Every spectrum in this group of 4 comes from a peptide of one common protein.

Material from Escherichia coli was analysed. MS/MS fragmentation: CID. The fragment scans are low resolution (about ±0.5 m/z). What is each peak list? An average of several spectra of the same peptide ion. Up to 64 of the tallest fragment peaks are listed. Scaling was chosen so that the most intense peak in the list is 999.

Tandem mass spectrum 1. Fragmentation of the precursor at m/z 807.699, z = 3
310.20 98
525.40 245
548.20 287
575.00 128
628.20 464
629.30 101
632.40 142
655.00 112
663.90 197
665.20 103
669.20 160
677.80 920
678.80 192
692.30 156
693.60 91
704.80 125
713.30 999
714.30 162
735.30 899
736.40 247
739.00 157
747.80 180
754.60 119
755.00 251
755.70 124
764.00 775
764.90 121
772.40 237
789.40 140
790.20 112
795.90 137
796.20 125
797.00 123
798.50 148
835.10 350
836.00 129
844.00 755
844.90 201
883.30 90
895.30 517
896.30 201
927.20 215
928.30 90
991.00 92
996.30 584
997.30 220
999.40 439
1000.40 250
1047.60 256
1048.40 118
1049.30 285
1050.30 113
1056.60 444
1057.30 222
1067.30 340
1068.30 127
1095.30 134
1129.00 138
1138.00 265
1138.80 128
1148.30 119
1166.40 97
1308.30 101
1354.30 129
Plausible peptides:
1. LC[+57.0215]EHC[+57.0215]LNPAC[+57.0215]VATC[+57.0215]PSGAIYK [99%]
Peak annotations: {"b9²⁺": 548.20, "b10²⁺": 628.20, "y12²⁺": 663.90, "b11²⁺": 677.80, "b12²⁺": 713.30, "y7": 735.30, "y7 iso1": 736.40, "y14²⁺": 747.80, "b13²⁺": 764.00, "y15-H2O²⁺": 795.90, "b14²⁺": 844.00, "b15-H2O²⁺": 883.30, "y8": 895.30, "y8 iso1": 896.30, "b7": 927.20, "b7 iso1": 928.30, "b18-H2O²⁺": 991.00, "y9": 996.30, "y9 iso1": 997.30, "b19²⁺": 1056.60, "y10": 1067.30, "y10 iso1": 1068.30, "b9": 1095.30, "b20-H2O²⁺": 1129.00, "b20²⁺": 1138.00, "y11": 1166.40}

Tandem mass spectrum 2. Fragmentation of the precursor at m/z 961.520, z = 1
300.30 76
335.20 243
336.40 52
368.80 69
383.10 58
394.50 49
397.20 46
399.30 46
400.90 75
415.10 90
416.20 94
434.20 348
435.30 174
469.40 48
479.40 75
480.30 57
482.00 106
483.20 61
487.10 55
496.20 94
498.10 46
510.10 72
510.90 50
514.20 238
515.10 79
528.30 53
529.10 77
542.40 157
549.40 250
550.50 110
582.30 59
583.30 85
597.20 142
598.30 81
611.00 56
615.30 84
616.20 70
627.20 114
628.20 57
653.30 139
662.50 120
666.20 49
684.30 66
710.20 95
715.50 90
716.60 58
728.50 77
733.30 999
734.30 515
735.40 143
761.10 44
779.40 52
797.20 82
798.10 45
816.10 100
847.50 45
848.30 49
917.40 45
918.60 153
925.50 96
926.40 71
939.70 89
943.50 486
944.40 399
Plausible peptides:
1. IDAIDVTSK [99%]
Peak annotations: {"y3": 335.20, "y4-H2O": 416.20, "y4": 434.20, "y5": 549.40, "y5 iso1": 550.50, "b6": 627.20, "b6 iso1": 628.20, "y6": 662.50, "b7-H2O": 710.20, "y7-H2O": 715.50, "y7": 733.30, "y7 iso1": 734.30, "precursor-H2O": 943.50}

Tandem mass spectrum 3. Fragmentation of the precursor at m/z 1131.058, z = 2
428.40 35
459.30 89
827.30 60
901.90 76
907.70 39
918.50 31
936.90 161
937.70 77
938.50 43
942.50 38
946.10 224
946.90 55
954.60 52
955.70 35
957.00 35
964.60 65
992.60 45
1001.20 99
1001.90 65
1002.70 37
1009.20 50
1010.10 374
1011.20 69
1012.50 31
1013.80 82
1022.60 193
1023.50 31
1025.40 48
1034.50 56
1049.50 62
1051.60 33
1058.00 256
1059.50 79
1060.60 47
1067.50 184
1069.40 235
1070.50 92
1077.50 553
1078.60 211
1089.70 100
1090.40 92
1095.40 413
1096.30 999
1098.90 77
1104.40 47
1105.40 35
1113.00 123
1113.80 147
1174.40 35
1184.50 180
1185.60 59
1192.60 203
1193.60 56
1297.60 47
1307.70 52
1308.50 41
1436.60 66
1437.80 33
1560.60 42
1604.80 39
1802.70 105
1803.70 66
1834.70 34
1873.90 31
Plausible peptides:
1. IEKGPNWEDDLGGEFDKLAK [99%]
Peak annotations: {"y4": 459.30, "y17-H2O²⁺": 936.90, "y17²⁺": 946.10, "y9": 964.60, "y18-H2O²⁺": 1001.20, "y18²⁺": 1010.10, "b18²⁺": 1022.60, "b19²⁺": 1058.00, "y10-H2O": 1059.50, "b9": 1069.40, "b9 iso1": 1070.50, "y10": 1077.50, "y10 iso1": 1078.60, "b10": 1184.50, "b10 iso1": 1185.60, "y11": 1192.60, "y11 iso1": 1193.60, "b11": 1297.60, "y12": 1307.70, "y12 iso1": 1308.50, "y13": 1436.60, "y14-H2O": 1604.80, "b16": 1802.70, "b16 iso1": 1803.70, "y17-NH3": 1873.90}

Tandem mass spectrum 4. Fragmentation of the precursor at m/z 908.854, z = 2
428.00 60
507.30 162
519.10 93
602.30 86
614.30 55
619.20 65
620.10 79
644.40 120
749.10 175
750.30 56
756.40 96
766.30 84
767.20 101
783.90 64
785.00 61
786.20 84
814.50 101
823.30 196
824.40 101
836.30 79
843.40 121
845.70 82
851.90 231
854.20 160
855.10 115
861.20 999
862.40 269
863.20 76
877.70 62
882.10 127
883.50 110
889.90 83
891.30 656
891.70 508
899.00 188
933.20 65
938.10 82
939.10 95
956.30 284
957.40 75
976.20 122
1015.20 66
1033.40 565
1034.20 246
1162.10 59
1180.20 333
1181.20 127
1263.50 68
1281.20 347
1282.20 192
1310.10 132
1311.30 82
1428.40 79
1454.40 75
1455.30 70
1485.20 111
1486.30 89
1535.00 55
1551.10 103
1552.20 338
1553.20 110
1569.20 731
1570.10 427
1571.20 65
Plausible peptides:
1. NGC[+57.0215]GFTFGDGC[+57.0215]HGSDTK [99%]
Peak annotations: {"y5": 507.30, "b5-NH3": 519.10, "b6-H2O": 619.20, "b6-NH3": 620.10, "b7-H2O": 766.30, "b7-NH3": 767.20, "y7-H2O": 786.20, "y15²⁺ or b8-H2O": 823.30, "y16²⁺": 851.90, "y8": 861.20, "b9-H2O": 938.10, "b9-NH3": 939.10, "b9": 956.30, "b9 iso1": 957.40, "y9": 976.20, "y10-H2O": 1015.20, "y10": 1033.40, "y11": 1180.20, "y11 iso1": 1181.20, "y12-H2O": 1263.50, "y12": 1281.20, "y12 iso1": 1282.20, "b12": 1310.10, "y13": 1428.40, "b14": 1454.40, "b14 iso1": 1455.30, "b15": 1569.20, "b15 iso1": 1570.10}

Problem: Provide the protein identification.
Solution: Respiratory nitrate reductase 1 beta chain (narH, P11349).

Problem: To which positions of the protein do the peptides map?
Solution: IEKGPNWEDDLGGEFDKLAK (138-157), LCEHCLNPACVATCPSGAIYK (183-203), NGCGFTFGDGCHGSDTK (474-490), IDAIDVTSK (499-507).

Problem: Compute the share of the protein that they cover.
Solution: 67 of 512 residues, which is 13%.